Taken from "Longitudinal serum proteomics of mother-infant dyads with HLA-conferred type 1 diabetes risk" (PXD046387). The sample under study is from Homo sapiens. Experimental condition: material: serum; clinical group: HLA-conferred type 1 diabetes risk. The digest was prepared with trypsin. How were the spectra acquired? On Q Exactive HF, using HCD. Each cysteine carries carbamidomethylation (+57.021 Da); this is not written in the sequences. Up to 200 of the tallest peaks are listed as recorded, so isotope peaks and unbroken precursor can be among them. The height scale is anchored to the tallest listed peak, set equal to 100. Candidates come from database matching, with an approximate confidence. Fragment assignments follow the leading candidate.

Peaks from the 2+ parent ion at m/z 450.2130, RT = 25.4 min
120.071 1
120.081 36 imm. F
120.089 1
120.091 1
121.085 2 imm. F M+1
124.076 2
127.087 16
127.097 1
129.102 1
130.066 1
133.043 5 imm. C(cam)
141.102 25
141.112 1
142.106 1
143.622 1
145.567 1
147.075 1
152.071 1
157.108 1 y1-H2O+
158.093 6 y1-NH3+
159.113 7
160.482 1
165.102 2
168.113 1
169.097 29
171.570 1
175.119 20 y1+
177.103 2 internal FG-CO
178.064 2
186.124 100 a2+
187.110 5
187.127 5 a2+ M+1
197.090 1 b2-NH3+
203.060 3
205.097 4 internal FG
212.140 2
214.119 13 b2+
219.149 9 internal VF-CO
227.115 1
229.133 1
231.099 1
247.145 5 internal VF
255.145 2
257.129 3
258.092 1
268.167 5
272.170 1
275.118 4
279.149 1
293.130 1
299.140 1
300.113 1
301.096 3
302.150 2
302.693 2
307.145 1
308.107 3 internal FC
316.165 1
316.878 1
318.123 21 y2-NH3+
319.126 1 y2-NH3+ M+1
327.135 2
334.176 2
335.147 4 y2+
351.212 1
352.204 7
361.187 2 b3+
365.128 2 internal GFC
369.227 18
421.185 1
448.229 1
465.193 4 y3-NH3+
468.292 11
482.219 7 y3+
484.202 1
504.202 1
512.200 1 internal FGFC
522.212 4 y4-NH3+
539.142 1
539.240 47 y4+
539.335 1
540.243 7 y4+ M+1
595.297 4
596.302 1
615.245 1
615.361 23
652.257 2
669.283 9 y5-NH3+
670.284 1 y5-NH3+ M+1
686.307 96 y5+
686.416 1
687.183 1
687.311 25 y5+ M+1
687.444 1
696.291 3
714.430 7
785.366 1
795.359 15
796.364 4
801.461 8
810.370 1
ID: NVFGFCR - confident
Molecular formula: C40H58N12O10S; Theoretical neutral mass: 898.4120 Da; Precursor error: -0.6 ppm; Protein: Histidine-rich glycoprotein (HRG, P04196); Location: 213-219; Measured neutral mass: 898.411 Da; Specificity: one end was not made by the enzyme